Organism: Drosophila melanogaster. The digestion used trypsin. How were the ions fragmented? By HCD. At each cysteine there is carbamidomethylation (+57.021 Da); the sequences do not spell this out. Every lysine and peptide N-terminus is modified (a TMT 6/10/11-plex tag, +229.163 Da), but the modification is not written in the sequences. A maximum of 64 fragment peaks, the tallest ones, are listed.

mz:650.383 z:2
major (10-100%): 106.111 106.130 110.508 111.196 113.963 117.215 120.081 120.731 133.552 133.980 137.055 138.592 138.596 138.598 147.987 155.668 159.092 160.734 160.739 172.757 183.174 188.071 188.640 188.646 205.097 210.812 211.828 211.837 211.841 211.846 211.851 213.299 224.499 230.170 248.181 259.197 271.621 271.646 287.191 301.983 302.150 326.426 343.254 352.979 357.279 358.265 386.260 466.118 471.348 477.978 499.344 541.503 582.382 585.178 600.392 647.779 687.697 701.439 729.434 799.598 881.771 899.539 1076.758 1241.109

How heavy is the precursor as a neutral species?
With 1.00728 as the proton mass, (m/z − 1.00728) × 2 = 1298.751 Da.

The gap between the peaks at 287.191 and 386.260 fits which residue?
Spacing 99.069 -> valine (V), residue mass 99.068.

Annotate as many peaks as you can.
{"159.092": "imm W", "205.097": "y(1)", "230.170": "intact tag", "259.197": "a(1)", "287.191": "b(1)", "302.150": "y(2)", "358.265": "a(2)", "386.260": "b(2)", "471.348": "a(3)", "499.344": "b(3)", "582.382": "b(4)-18", "600.392": "b(4)", "701.439": "a(5)", "729.434": "b(5)", "899.539": "b(7)"}

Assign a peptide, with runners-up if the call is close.
1. GVLTELGVPW, 90%

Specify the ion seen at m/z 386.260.
For m/z 386.260, the assignment is b(2): the first 2 residues (GV), charge 1+.

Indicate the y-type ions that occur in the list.
y1 and y2.

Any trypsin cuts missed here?
None present.